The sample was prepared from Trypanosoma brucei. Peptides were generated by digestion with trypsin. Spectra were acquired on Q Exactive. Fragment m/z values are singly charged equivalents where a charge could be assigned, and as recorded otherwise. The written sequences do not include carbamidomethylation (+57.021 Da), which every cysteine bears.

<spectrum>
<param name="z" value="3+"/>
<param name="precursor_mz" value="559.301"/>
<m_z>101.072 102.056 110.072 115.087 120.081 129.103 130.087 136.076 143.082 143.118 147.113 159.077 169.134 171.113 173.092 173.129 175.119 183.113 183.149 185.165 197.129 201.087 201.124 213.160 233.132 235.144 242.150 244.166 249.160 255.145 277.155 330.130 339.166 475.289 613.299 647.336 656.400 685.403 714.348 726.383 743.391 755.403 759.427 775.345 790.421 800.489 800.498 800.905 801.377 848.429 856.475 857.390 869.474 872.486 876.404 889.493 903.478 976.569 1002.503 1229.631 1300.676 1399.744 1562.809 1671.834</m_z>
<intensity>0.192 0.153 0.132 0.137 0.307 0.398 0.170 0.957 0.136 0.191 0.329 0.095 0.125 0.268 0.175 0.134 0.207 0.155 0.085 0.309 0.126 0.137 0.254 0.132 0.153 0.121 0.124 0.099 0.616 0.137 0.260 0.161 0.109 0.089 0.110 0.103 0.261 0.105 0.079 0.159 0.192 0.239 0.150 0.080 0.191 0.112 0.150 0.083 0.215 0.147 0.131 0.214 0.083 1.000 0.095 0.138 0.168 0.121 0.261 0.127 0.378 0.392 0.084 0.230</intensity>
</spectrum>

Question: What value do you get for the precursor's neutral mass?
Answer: M = (m/z − 1.00728) × 3 = 1674.881 Da.

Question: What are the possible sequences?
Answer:
* LYVAEEVPKGDTNIK (99%)

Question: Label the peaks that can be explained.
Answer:
imm(E): 102.06
y1-H2O: 129.10
y1-NH3: 130.09
imm(Y): 136.08
y1: 147.11
a2: 249.16
b2: 277.16
int AEE: 330.13
y4: 475.29
int PKGDTN: 613.30
y6: 647.34
y8: 872.49
y11: 1229.63
y12: 1300.68
y13: 1399.74
y14: 1562.81

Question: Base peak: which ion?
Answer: m/z 872.486: y8, the last 8 residues (PKGDTNIK), charge 1+.

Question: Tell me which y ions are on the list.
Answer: y1, y4, y6, y8, y11, y12, y13 and y14.